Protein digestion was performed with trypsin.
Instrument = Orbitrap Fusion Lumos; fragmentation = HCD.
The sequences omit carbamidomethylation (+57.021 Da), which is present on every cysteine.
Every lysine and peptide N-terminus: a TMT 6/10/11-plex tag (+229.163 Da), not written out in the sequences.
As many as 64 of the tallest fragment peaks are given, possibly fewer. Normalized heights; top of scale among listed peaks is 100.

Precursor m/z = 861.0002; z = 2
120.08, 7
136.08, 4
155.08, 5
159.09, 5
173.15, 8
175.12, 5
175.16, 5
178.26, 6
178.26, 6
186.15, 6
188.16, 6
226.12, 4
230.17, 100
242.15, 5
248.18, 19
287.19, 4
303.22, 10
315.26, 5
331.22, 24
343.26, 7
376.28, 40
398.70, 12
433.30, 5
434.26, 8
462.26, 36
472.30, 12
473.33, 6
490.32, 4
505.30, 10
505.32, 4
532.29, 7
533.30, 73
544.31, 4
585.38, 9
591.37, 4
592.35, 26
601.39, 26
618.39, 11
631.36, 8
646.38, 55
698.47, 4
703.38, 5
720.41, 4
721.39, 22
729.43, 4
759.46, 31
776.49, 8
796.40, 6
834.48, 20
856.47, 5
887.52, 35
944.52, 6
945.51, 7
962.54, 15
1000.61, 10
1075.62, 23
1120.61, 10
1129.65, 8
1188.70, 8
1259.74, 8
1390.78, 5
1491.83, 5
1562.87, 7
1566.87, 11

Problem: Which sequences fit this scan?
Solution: TMAILQIESEK
Confidence: almost certain, 99%
Runners-up: none found

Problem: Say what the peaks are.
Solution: 376.28 y1+, 505.32 y2+, 592.35 y3+, 721.39 y4+, 834.48 y5+, 962.54 y6+, 1075.62 y7+, 1188.70 y8+, 1259.74 y9+, 1390.78 y10+, 331.22 b1+, 462.26 b2+, 533.30 b3+, 646.38 b4+, 759.46 b5+, 887.52 b6+, 1000.61 b7+, 1129.65 b8+, 703.38 y4-H2O+, 944.52 y6-H2O+, 945.51 y6-NH3+, 303.22 a1+, 434.26 a2+, 505.30 a3+, 618.39 a4+, 242.15 internal LQ, 230.17 tag ion

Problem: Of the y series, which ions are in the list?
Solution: y1, y2, y3, y4, y5, y6, y7, y8, y9 and y10.

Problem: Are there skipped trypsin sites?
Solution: There are none.